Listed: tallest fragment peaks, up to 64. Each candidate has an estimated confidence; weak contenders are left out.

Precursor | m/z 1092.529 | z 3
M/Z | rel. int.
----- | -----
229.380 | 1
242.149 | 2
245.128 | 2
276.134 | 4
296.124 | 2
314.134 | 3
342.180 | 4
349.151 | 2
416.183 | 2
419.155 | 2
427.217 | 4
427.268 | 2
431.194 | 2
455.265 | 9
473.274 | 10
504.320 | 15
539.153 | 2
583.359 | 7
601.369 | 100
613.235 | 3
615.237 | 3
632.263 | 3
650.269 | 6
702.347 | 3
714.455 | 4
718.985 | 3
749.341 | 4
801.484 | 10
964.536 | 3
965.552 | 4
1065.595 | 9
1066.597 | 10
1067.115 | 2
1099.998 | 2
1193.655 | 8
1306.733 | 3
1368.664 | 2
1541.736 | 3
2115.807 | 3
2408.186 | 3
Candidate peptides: {"SDVNSFVTEC[Carbamidomethyl]EPSELFQLQTYSLPPFLK": 0.90}
Modified residues: carbamidomethylation on C10
Theoretical neutral mass: 3274.5744 Da
Matched intensity: 81%
Cleavages seen: 11 of 27
Source protein: Phosphatidate cytidylyltransferase 1 (CDS1, Q92903)
Position in protein: 312-339
Neutral mass: 3274.565 Da
Peaks accounted for:
504.32  y4
601.37  y5 +P
714.46  y6 +L
801.48  y7 +S
964.54  y8 +Y
1065.60  y9 +T
1193.66  y10 +Q
1306.73  y11 +L
416.18  b4
650.27  b6 +SF
749.34  b7 +V
2408.19  y20-H2O
632.26  b6-H2O
242.15  QL internal
245.13  PF internal
276.13  FQ internal
296.12  EPS-H2O internal
314.13  EPS internal
342.18  PPF internal
349.15  NSF internal
427.22  PSEL internal
455.27  LPPF internal
702.35  PSELFQ internal
1066.60  y9 isotope

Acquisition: Taxonomy: Homo sapiens. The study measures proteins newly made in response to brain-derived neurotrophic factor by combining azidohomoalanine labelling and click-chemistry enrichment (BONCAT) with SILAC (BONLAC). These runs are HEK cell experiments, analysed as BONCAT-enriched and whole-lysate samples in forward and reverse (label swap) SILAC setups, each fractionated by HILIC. The sample: material: cultured cells; fraction: HILIC fraction 10. Digestion enzyme: trypsin. Precursors were fragmented using HCD.